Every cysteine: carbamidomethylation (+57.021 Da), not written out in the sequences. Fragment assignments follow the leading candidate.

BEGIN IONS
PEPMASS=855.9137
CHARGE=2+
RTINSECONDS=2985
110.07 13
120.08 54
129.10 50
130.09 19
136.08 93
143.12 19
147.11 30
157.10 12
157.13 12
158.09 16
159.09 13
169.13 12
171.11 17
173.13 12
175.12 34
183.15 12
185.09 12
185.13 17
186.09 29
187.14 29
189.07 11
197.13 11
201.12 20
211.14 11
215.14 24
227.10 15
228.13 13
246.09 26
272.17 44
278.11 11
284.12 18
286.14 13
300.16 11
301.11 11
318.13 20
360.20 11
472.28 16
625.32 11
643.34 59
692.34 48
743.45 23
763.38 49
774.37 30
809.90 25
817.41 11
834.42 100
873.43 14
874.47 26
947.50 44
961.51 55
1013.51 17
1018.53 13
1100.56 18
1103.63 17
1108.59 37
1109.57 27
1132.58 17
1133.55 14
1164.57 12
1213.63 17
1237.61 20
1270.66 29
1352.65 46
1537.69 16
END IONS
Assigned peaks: immonium F 120.08; y_1-NH3+ 158.09; y_1+ 175.12; b_2+ 189.07; b_3+ 246.09; y_2+ 272.17; GLD internal 286.14; y_4+ 472.28; y_7+ 743.45; y_8+ 874.47; y_9+ 961.51; y_10+ 1108.59; y_11+ 1237.61; y_12+ 1352.65
Best hit: GMGLDEFSMSAISIPR (confident)
Mods: none | Precursor mass error: +0.7 ppm | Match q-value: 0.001 | Peptide ends: one end was not made by the enzyme | Order not shown by the fragments: G1-M2, S10-I12, S13-I14

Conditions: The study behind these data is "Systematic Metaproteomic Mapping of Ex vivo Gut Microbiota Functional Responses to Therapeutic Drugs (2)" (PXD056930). Experimental condition: organism: human gut metagenome; material: feces (ex vivo cultured gut microbiota). The protease here was trypsin. Spectra were acquired by HCD fragmentation; the instrument was Orbitrap Exploris 480.